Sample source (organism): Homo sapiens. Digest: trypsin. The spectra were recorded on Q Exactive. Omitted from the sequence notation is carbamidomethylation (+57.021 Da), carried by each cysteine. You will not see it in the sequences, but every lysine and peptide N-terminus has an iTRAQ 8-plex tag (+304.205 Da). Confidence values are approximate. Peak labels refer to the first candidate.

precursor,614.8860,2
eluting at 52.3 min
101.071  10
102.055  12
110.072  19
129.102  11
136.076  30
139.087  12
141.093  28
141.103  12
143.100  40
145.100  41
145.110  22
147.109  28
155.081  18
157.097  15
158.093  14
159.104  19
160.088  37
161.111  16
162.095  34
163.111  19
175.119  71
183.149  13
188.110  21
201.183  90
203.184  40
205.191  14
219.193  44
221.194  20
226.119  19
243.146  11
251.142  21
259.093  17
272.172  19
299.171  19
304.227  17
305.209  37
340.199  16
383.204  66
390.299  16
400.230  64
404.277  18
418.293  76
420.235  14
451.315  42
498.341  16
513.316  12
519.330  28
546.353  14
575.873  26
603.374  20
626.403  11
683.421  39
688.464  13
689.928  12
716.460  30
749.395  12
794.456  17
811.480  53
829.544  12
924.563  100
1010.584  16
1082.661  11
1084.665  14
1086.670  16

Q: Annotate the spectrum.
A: 175.119: y1, 400.230: y4, 513.316: y5, 626.403: y6, 683.421: y7, 811.480: y8, 418.293: b1, 546.353: b2, 603.374: b3, 716.460: b4, 829.544: b5, 158.093: y1-NH3, 383.204: y4-NH3, 794.456: y8-NH3, 390.299: a1, 688.464: a4, 226.119: internal PGA, 299.171: internal QGL, 101.071: Q immonium

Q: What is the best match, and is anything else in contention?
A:
#1 LQGLIPGAR (near certain)

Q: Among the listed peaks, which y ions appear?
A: y1, y4, y5, y6, y7 and y8.

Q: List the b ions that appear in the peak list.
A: b1, b2, b3, b4 and b5.

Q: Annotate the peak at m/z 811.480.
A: The peak at m/z 811.480 is assigned to y8, which represents the last 8 residues (QGLIPGAR), charge 1+.

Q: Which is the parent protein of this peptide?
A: Tenascin-X (TNXB, P22105), residues 3812 to 3820.